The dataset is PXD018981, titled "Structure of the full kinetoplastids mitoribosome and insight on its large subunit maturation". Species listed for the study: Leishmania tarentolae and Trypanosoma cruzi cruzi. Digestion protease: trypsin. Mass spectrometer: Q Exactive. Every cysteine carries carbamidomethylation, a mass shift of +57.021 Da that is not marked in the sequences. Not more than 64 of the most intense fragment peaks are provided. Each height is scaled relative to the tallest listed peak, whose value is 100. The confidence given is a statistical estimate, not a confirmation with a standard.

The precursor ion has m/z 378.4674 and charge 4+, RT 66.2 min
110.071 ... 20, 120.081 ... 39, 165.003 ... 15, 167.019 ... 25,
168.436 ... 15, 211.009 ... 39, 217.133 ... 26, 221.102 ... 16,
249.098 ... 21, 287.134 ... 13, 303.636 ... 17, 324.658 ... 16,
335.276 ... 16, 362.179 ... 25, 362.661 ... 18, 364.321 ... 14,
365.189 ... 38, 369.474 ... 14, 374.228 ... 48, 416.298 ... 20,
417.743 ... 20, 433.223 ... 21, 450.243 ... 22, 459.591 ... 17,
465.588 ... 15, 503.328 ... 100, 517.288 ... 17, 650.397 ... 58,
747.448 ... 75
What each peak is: 416.298 = y3 +LRK, 503.328 = y4 +S, 650.397 = y5 +F, 747.448 = y6 +P, 374.228 = y6²⁺, 417.743 = y7²⁺ +S, 517.288 = y9²⁺ +AQ, 365.189 = b3 +VQH, 287.134 = int(AQS), 450.243 = int(QHLA), 110.071 = immonium H, 120.081 = immonium F
Candidates, best first:
1. VQHLAQSPFSLRK: high, 99%
Modifications: none | Precursor mass error: -0.7 ppm | Bond coverage: 7 of 12